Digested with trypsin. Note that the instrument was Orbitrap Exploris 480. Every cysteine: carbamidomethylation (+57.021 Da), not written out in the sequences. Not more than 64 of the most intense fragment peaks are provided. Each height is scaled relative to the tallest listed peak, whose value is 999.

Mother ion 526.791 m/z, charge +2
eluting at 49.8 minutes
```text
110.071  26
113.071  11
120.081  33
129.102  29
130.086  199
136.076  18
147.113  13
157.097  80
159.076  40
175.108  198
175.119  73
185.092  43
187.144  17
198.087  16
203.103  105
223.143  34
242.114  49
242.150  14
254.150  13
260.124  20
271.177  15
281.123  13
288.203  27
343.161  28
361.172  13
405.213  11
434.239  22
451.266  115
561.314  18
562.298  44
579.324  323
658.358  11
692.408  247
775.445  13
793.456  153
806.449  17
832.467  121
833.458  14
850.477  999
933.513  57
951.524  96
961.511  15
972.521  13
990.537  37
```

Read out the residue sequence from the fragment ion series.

The 2+ precursor at m/z 526.791 corresponds to a neutral mass of 1051.567 Da.

The y ions, taken from the C-terminus, build up from water plus a proton (19.018):
y1 175.119: +156.101 = R
y2 288.203: +113.084 = L/I
y3 451.266: +163.063 = Y
y4 579.324: +128.058 = Q
y5 692.408: +113.084 = L/I
y6 793.456: +101.048 = T
y7 850.477: +57.021 = G
y8 951.524: +101.047 = T
MH+ - last y ion: 101.05 = T

b ladder (N-terminus first), start = proton (1.007):
b2 203.103: +202.096 = a gap that may be A + M, or T + T (this step gives no order)
b3 260.124: +57.021 = G
b4 361.172: +101.048 = T

Matched to TTGTIQYLR, 1051.566 Da calc. These steps cannot tell L from I.

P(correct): 99%
Fragment assignments:
- 136.076: immonium Y
- 159.076: internal-TG
- 175.108: a2
- 175.119: y1
- 185.092: b2-H2O
- 203.103: b2
- 242.114: b3-H2O
- 242.150: internal-IQ
- 260.124: b3
- 271.177: y2-NH3
- 288.203: y2
- 343.161: b4-H2O
- 361.172: b4
- 405.213: internal-IQY
- 434.239: y3-NH3
- 451.266: y3
- 561.314: y4-H2O
- 562.298: y4-NH3
- 579.324: y4
- 692.408: y5
- 775.445: y6-H2O
- 793.456: y6
- 832.467: y7-H2O
- 833.458: y7-NH3
- 850.477: y7
- 933.513: y8-H2O
- 951.524: y8